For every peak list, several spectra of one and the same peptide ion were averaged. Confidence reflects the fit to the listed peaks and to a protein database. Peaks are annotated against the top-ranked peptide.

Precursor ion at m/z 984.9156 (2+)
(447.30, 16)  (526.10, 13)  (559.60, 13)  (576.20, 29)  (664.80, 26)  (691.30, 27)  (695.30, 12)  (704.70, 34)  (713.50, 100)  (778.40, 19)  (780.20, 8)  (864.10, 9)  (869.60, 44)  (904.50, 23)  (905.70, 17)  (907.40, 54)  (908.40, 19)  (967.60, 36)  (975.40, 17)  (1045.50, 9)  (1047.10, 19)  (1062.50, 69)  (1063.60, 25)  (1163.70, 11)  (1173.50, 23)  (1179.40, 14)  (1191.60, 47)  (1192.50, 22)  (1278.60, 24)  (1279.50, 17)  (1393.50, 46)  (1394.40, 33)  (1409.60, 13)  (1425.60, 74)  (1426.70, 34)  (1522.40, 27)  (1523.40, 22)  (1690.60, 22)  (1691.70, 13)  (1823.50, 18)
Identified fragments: 447.30: y4 | 526.10: b5-H2O | 576.20: y5 | 664.80: y12^2+ | 691.30: y6 | 713.50: y13^2+ | 778.40: b7 | 904.50: y8 | 907.40: b8 | 908.40: b8 13C | 975.40: y9 | 1045.50: y10-NH3 | 1062.50: y10 | 1063.60: y10 13C | 1173.50: y11-H2O | 1179.40: b11 | 1191.60: y11 | 1192.50: y11 13C | 1278.60: b12 | 1279.50: b12 13C | 1393.50: b13 | 1394.40: b13 13C | 1425.60: y13 | 1426.70: y13 13C | 1522.40: b14 | 1523.40: b14 13C | 1690.60: b16-H2O
Sequences that fit:
  C(pyrocam)SPSEPHESANVDESVNK, secure, 99%
Modified residues: cyclised carbamidomethylation on C1
Matched intensity: 77%
Cleavages seen: 10 of 17
Order taken from the database: C1-E5, S15-K18

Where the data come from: In terms of species, the sample is from Schizosaccharomyces pombe. The technique used to fragment the peptides was CID. Fragment tolerance: 0.5 m/z.